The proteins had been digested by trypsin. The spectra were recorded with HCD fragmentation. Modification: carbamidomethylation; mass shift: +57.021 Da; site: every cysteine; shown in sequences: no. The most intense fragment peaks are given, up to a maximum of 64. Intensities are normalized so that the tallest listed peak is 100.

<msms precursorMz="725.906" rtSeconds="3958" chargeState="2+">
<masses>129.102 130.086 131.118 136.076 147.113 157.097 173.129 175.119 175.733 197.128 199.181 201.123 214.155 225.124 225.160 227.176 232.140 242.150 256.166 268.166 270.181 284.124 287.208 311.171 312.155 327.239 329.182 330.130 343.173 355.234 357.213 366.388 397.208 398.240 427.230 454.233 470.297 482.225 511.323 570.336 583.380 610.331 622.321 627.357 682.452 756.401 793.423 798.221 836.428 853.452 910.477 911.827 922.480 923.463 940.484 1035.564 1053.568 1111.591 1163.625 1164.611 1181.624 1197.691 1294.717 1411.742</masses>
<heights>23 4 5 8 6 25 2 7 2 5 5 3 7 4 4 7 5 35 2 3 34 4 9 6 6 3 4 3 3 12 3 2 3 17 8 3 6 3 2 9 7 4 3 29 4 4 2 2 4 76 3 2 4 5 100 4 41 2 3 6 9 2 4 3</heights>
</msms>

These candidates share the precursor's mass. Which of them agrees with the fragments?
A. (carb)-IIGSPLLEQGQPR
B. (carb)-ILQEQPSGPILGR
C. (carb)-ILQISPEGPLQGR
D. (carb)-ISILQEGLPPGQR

Candidate C.

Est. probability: 99%
Peak identities:
y1	175.119
y2	232.140
y5	570.336
y6	627.357
y7	756.401
y8	853.452
y8^2	427.230
y9	940.484
y10	1053.568
y11	1181.624
y12	1294.717
b1	157.097
b2	270.181
b3	398.240
b4	511.323
y3-NH3	343.173
y6-NH3	610.331
y8-NH3	836.428
y9-H2O	922.480
y9-NH3	923.463
y10-H2O	1035.564
y11-H2O	1163.625
y11-NH3	1164.611
a1	129.102
internal IS-CO	173.129
internal IS	201.123
internal LQ-CO	214.155
internal LQ	242.150
internal GPL	268.166
internal PEG	284.124
internal QIS-H2O	311.171
internal QIS	329.182
internal LQI	355.234
internal EGPL	397.208
internal PEGPLQ	622.321